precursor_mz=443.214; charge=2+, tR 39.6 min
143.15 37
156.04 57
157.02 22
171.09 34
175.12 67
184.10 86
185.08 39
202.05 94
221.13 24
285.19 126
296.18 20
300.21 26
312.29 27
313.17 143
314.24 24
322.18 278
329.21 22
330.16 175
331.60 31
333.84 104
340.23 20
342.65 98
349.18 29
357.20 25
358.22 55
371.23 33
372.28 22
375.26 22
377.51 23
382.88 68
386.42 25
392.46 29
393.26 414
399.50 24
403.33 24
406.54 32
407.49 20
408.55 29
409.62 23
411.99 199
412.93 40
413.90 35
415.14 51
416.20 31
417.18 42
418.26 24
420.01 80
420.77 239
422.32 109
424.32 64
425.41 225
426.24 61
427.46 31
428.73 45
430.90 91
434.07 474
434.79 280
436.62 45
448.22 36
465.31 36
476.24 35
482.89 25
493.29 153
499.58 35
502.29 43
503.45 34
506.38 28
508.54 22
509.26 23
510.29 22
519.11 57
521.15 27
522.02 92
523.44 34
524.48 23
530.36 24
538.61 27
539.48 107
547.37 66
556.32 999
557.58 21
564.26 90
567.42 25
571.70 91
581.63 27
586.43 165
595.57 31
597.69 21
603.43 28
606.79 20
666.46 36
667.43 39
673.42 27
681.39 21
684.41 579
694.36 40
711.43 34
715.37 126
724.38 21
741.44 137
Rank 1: [+57.0215]-SGQYAFR
Assignment confidence: 0.85
Formula: C39H56N12O12
Matched intensity: 48%
Bonds covered: 6 of 6
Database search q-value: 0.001
Order not shown by the fragments: none
Labelled peaks: 175.12 = y1 +R, 322.18 = y2 +F, 393.26 = y3 +A, 556.32 = y4 +Y, 684.41 = y5 +Q, 342.65 = y5++, 741.44 = y6 +G, 202.05 = b2 +[+57.0215]-SG, 330.16 = b3 +Q, 493.29 = b4 +Y, 564.26 = b5 +A, 711.43 = b6 +F, 375.26 = y3-H2O, 724.38 = y6-NH3, 184.10 = b2-H2O, 313.17 = b3-NH3, 476.24 = b4-NH3, 434.07 = precursor-H2O++

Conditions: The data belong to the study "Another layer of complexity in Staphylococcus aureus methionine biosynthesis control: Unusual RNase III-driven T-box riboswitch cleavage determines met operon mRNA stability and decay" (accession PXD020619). Sample source (organism): Staphylococcus aureus subsp. aureus str. Newman. Digestion enzyme: trypsin. The fragments were produced by CID. Fragment tolerance: 0.5 m/z.